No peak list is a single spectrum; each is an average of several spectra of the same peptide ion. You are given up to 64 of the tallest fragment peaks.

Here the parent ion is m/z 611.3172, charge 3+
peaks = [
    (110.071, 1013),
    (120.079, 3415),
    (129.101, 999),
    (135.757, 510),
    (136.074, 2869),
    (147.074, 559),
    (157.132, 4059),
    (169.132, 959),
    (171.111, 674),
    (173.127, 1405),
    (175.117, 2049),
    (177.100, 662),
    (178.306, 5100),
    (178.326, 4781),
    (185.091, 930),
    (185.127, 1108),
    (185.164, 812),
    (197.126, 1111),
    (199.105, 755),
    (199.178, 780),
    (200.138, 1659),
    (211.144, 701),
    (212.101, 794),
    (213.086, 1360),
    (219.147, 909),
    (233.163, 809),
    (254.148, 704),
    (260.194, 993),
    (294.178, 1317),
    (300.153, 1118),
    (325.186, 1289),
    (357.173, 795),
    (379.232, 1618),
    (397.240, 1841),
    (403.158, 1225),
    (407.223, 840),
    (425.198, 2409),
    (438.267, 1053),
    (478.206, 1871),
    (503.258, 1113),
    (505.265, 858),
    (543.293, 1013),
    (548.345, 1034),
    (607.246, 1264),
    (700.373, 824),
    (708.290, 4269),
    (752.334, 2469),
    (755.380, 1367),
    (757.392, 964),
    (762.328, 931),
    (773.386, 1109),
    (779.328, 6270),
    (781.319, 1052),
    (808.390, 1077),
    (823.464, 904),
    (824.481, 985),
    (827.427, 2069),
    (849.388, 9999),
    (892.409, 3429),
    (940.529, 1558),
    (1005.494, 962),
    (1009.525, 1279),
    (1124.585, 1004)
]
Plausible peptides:
#1 ALGGGFPVGALLATEECAR: 99%
Modified residues: none; Formula: C80H130N22O25S; Share of listed intensity explained: 33%; Protein's organism: Escherichia coli
Marked peaks: y(1) (175.117), y(4) (478.206), y(5) (607.246), y(6) (708.290), y(7) (779.328), y(8) (892.409), y(9) (1005.494), b(2) (185.127), b(6) (503.258), b(10) (827.427), a(2) (157.132), internal-PVG (254.148), internal-PVGA (325.186), internal-PVGAL (438.267), imm(F) (120.079)

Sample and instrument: Sample origin: Escherichia coli. Fragmented by HCD.